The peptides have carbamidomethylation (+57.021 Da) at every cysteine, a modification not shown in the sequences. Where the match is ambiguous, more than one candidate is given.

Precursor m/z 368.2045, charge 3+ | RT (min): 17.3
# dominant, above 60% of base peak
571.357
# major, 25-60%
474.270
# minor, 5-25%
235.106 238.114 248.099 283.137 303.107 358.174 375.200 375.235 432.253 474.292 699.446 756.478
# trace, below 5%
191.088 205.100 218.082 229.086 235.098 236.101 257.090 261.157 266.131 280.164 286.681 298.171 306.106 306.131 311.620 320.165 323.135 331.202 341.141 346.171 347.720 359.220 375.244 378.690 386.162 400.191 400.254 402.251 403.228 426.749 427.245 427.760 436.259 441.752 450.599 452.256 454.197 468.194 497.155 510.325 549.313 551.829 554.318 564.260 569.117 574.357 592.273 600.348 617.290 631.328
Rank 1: TMNGKPVTVR
Confidence in the match: 0.90
Elemental formula: C46H83N15O14S
Calculated mass: 1101.5965 Da
Precursor mass error: -4.3 ppm
Matched intensity: 36%
Cleavages seen: 4 of 9
From protein: pyruvate, phosphate dikinase (NEF87_001511, A0ABY6HRP1)
Protein's organism: Candidatus Lokiarchaeum
Identified fragments:
y5 571.357
y7 756.478
y6 699.446
y3 375.235
y8-H2O 2+ 426.749
a2 205.100
y8-NH3 2+ 427.245

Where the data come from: The origin of the sample is Candidatus Lokiarchaeum ossiferum. Sample conditions: material: formaldehyde-crosslinked cell lysate; treatment: IgG beads (control); extract: immunoprecipitation, on-bead digest. Protein digestion was performed with trypsin. Data were collected on timsTOF HT.